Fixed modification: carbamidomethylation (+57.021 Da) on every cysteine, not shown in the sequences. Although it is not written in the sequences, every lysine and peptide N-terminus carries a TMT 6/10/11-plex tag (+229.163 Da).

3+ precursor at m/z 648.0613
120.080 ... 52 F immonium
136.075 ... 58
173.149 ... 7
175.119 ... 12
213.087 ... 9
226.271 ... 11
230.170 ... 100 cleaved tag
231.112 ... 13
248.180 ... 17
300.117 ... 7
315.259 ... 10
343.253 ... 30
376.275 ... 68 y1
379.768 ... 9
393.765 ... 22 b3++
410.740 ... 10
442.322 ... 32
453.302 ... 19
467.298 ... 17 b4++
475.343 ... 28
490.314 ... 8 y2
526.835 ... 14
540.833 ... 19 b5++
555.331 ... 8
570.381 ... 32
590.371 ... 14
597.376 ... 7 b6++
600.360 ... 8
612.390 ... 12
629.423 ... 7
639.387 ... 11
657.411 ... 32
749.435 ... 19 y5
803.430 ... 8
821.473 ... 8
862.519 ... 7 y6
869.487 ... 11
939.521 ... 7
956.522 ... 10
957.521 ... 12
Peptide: KAQFFLGTTNK (high)
Modifications: only the fixed ones
Molecular formula: C82[13C]12H151N18[15N]3O22
Theoretical neutral mass: 1941.1656 Da
Explained intensity: 41%
Cleavages seen: 6 of 10
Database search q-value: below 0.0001
Source protein: Armadillo repeat-containing protein 1 (ARMC1, Q9NVT9)
Protein positions: 130-140
Order not fixed by the main ion series: K1-Q3, G7-T9

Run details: The sample originates from Homo sapiens. The sample: strain: SaOS-2; material: osteosarcoma cells; tmt mix: MST4 overexpression and empty vector control, three replicates each. The digesting enzyme was trypsin. MS/MS on Orbitrap Fusion, fragmentation by HCD.